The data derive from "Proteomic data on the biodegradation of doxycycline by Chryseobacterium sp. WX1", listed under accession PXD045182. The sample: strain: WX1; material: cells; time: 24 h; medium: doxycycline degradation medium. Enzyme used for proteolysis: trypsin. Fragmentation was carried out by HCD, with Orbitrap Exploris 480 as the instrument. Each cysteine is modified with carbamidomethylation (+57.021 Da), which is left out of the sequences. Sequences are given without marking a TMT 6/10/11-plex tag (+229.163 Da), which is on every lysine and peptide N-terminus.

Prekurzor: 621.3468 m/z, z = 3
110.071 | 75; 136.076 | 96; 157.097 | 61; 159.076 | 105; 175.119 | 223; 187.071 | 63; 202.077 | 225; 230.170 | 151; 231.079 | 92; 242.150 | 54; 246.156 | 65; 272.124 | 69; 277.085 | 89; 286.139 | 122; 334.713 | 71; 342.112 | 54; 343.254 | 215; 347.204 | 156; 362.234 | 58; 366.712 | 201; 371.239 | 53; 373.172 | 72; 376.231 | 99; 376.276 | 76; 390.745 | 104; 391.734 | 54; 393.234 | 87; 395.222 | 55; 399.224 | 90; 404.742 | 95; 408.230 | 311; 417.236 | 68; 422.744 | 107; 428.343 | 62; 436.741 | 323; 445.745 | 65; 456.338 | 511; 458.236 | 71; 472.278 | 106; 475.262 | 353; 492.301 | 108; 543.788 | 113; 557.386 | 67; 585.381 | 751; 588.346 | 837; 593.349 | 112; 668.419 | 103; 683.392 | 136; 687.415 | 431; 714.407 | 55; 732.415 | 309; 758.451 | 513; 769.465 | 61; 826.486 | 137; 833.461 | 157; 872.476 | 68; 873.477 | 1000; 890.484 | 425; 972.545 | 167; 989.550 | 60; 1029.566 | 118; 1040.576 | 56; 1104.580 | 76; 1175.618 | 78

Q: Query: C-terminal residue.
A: Arginine (R)

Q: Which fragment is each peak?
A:
- y1 +R, 175.119
- y2 +A, 246.156
- y3 +T, 347.204
- y4 +Q, 475.262
- y5 +I, 588.346
- y6 +V, 687.415
- y7 +A, 758.451
- y8 +D, 873.477
- y9 +V, 972.545
- y10 +G, 1029.566
- b1 +L, 343.254
- b2 +I, 456.338
- b3 +E, 585.381
- b4 +M[Oxidation], 732.415
- b5 +T, 833.461
- b6 +G, 890.484
- b7 +V, 989.550
- b8 +D, 1104.580
- b9 +A, 1175.618
- y4-NH3, 458.236
- b4-CH4SO, 668.419
- b4-H2O, 714.407
- b5-CH4SO, 769.465
- b6-CH4SO, 826.486
- b6-H2O, 872.476
- b8-CH4SO, 1040.576
- a2, 428.343
- a3, 557.386
- internal GV, 157.097
- internal TG, 159.076
- internal DA, 187.071
- internal IQ, 242.150
- internal GVD, 272.124
- internal EM[Oxidation], 277.085
- internal VDA, 286.139
- internal TGVD, 373.172
- internal DAVI, 399.224
- whole tag, 230.170

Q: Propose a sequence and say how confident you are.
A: LIEM[Oxidation]TGVDAVIQTAR (firm, 99%)

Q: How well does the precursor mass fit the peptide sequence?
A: +0.2 ppm, based on a calculated m/z of 621.3467.

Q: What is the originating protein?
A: Peptidoglycan glycosyltransferase (AOB46_08595, A0A0N1KS79, Chryseobacterium indologenes), residues 534 to 548 (shared; other genes: 2).

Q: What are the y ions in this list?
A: y1, y2, y3, y4, y5, y6, y7, y8, y9 and y10.